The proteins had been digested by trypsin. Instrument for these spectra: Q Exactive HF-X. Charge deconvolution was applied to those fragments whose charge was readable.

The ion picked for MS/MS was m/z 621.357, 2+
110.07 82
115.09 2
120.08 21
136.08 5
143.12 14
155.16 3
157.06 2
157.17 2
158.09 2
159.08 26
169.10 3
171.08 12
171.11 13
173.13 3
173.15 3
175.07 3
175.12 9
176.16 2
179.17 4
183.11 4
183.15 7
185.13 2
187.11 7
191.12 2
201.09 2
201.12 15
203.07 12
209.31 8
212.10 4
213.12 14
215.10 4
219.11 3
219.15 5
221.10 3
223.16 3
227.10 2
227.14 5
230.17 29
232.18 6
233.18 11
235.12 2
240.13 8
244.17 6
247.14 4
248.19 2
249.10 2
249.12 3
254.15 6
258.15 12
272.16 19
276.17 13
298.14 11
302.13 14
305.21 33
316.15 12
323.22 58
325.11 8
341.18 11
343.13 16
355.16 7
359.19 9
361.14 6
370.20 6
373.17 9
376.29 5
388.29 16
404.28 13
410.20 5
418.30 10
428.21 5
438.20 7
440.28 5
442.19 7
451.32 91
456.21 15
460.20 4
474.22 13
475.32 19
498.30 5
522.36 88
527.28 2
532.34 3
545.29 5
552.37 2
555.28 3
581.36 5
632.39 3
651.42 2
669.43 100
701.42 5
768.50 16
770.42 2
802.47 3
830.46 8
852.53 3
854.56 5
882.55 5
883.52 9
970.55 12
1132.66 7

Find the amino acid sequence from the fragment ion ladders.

Precursor m/z = 621.357, charge = 2+, neutral mass = 1240.699 Da.

y series, C-terminal end first, starting from the mass of water plus a proton (19.018):
y1 451.32: +432.30 = K(+304.21)
y2 522.36: +71.04 = A
y3 669.43: +147.07 = F
y4 768.50: +99.07 = V
y5 883.52: +115.02 = D
y6 970.55: +87.03 = S
From the last y ion to the intact peptide (MH+): 271.16 = unidentified residues

b ladder, read from the N-terminal end, beginning with a proton (1.007):
b2 159.08: +158.07 = a gap that may be A + S, or G + T (this step gives no order)
b3 272.16: +113.08 = L/I
b4 359.19: +87.03 = S
b5 474.22: +115.03 = D

Combined: <gap 158.07>LSDVFAK[TMTpro]. These steps give only the mass of each gap. Any L could be I.

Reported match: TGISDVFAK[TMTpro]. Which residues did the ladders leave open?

The gap of 158.07 is TG, calculated 158.069.
The whole peptide comes to 1240.699 Da, against 1240.699 measured.

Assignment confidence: 0.99
Peak assignments:
imm F	120.08
b2	159.08
int(GIS-H2O)	240.13
a3	244.17
b3-H2O	254.15
int(GIS)	258.15
b3	272.16
int(ISD-H2O)	298.14
int(SDV)	302.13
tag ion	305.21
int(ISD)	316.15
b4-H2O	341.18
b4	359.19
int(GISD)	373.17
y1	451.32
b5-H2O	456.21
b5	474.22
y2	522.36
b6-H2O	555.28
y3-H2O	651.42
y3	669.43
y4	768.50
y5	883.52
y6	970.55